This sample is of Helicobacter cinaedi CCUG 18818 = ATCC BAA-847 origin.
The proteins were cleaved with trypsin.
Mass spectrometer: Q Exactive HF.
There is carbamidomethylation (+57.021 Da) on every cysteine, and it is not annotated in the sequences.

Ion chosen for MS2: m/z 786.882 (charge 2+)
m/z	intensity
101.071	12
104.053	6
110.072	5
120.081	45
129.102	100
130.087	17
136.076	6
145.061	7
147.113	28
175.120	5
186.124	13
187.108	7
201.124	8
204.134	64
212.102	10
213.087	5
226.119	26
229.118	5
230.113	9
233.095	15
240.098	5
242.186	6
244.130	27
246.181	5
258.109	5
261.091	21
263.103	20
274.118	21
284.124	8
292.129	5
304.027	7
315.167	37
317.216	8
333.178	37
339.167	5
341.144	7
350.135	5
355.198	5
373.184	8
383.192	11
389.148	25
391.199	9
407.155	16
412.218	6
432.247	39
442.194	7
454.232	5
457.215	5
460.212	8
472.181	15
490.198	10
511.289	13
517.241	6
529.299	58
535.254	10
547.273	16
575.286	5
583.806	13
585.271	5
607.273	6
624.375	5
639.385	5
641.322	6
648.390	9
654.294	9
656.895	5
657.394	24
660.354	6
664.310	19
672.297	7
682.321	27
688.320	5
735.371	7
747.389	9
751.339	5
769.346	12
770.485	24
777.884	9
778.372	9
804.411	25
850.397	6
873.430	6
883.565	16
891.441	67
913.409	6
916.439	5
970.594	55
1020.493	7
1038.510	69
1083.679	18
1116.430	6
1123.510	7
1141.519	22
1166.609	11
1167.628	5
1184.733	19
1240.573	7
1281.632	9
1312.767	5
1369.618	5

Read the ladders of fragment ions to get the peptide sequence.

The precursor is at m/z 786.882, its charge is 2+, and its neutral mass is 1571.749 Da.

Reading from the C-terminal end, the y series starts at water plus a proton (19.018):
y1 147.113: +128.095 = K
y2 204.134: +57.021 = G
y3 333.178: +129.044 = E
y4 432.247: +99.069 = V
y5 547.273: +115.026 = D
y6 660.354: +113.081 = L/I
y7 747.389: +87.035 = S
y8 804.411: +57.022 = G
y9 891.441: +87.030 = S
y10 1038.510: +147.069 = F
y11 1166.609: +128.099 = K
y12 1281.632: +115.023 = D
Delta mass, final y ion to intact peptide (MH+): 291.12 = a gap that could be Q + Y

With a proton (1.007) as the starting point, the b ladder from the N-terminus reads:
b2 145.061: +144.054 = a gap that could be G + S
b3 292.129: +147.068 = F
b4 407.155: +115.026 = D
b5 535.254: +128.099 = K
b6 682.321: +147.067 = F
b7 769.346: +87.025 = S
b9 913.409: +144.063 = a gap that could be G + S
b11 1141.519: +228.110 = a gap that could be D + L/I, or E + V, or M + P
b12 1240.573: +99.054 = V
b13 1369.618: +129.045 = E
Beyond the last b ion, up to the whole peptide (MH+, less water): 185.13 = a gap that could be G + K

Together the steps give <144.054>FDKFSGSLDVEGK, with each open stretch written as its mass. Read L as L or I.

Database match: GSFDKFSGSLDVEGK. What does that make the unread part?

144.054 = GS (calculated 144.053)
Total: 1571.747 Da calculated, 1571.749 Da from the precursor.

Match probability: 0.99
Interpreted peaks: y1-H2O 129.102, y10 1038.510, y9 891.441, y2 204.134, imm(F) 120.081, y4 432.247, y3 333.178, y3-H2O 315.167, y1 147.113, b6 682.321, internal-DK 244.130, y8 804.411, b4-H2O 389.148, b11 1141.519, b3-H2O 274.118, internal-FD 263.103, b6-H2O 664.310, y1-NH3 130.087, y5 547.273, b4 407.155, y11++ 583.806, y2-H2O 186.124, b7 769.346, y11 1166.609, b5 535.254, precursor-H2O++ 777.884, y12 1281.632, precursor-NH3++ 778.372, y7 747.389, internal-FDK 391.199, internal-SL 201.124, b11-H2O 1123.510, b2 145.061, y2-NH3 187.108, y10-H2O 1020.493, b12 1240.573, b9 913.409, y6 660.354, y12++ 641.322, y9-H2O 873.430, b5-H2O 517.241, b3 292.129, internal-SFD 350.135, y11-NH3++ 575.286, internal-LD 229.118, b7-H2O 751.339, b13 1369.618
Further peaks fit a co-eluting peptide: MEQTLSIIKPDAVK (2+, m/z 786.94): y2 246.181, b2 261.091, y3 317.216, b4 490.198, y5 529.299, y6 657.394, y8 883.565, y9 970.594, y10 1083.679, y11 1184.733